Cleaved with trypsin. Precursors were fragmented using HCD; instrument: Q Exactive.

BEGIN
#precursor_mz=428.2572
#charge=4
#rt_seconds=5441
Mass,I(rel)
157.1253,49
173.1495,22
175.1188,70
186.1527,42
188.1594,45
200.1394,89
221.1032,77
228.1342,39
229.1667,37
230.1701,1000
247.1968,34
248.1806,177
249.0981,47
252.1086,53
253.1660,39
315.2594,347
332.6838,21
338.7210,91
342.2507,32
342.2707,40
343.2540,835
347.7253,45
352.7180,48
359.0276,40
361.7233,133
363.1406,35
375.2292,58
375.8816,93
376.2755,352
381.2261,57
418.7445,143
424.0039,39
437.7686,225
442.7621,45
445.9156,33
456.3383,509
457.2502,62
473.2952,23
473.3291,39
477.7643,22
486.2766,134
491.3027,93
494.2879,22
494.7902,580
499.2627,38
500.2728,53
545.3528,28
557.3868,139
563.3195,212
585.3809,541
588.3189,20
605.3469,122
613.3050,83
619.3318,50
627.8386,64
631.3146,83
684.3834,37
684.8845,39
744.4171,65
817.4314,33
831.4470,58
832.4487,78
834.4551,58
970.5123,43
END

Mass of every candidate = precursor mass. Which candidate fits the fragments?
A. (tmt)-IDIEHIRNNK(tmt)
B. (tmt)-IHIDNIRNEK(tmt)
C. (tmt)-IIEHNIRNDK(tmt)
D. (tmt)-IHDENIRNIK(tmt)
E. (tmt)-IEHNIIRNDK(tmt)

C, sequence (tmt)-IIEHNIRNDK(tmt).

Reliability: 0.99
Ions assigned: 376.2755 is y1+; 491.3027 is y2+; 605.3469 is y3+; 381.2261 is y4++; 437.7686 is y5++; 494.7902 is y6++; 563.3195 is y7++; 375.8816 is y7+++; 627.8386 is y8++; 684.3834 is y9++; 343.2540 is b1+; 456.3383 is b2+; 585.3809 is b3+; 361.7233 is b4++; 418.7445 is b5++; 473.2952 is y2-H2O+; 588.3189 is y3-NH3+; 744.4171 is y4-NH3+; 486.2766 is y6-NH3++; 619.3318 is y8-NH3++; 352.7180 is b4-H2O++; 315.2594 is a1+; 557.3868 is a3+; 424.0039 is precursor-NH3++++; 200.1394 is int. NI-CO; 228.1342 is int. NI; 252.1086 is int. HN; 499.2627 is int. IRND; 230.1701 is tag ion; 684.8845 is y9++ isotope